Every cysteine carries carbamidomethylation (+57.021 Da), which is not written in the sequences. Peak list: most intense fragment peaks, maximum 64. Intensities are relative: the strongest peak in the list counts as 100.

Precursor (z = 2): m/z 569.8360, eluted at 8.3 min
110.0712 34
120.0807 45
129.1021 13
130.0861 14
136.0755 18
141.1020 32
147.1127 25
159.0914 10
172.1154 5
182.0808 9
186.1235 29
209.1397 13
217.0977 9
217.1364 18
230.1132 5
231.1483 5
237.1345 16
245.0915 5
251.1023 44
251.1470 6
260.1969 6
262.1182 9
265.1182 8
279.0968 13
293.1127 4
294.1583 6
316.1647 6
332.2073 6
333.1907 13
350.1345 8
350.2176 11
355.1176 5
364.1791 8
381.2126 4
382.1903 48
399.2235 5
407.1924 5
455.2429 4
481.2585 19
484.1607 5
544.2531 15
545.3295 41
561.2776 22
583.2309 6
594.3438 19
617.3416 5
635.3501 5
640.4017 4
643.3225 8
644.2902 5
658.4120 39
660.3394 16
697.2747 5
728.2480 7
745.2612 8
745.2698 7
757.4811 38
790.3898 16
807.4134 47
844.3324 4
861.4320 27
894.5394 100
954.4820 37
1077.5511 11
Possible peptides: {"MLHVLPSTIK": "99%"}
Formula: C52H91N13O13S
Mass error: -0.5 ppm
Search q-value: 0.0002
Precursor neutral mass: 1137.657 Da
Fragment annotation: 894.5394 [y8], 382.1903 [b3], 545.3295 [y5], 658.4120 [y6], 757.4811 [y7], 110.0712 [imm(H)], 147.1127 [y1], 594.3438 [b5], 481.2585 [b4], 217.1364 [a2], 130.0861 [y1-NH3], 129.1021 [y1-H2O], 350.2176 [LHV internal], 364.1791 [b3-H2O], 260.1969 [y2], 399.2235 [LPST internal], 640.4017 [y6-H2O]
Probable second peptide in the scan: DYAFVHMEK (2+, m/z 570.26): 279.0968 [b2], 350.1345 [b3], 407.1924 [y3], 544.2531 [y4], 643.3225 [y5], 790.3898 [y6], 861.4320 [y7]

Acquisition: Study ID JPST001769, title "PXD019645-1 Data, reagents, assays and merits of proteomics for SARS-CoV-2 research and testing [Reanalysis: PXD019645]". Proteins were digested with trypsin. Tandem mass spectra were obtained on Orbitrap Fusion Lumos.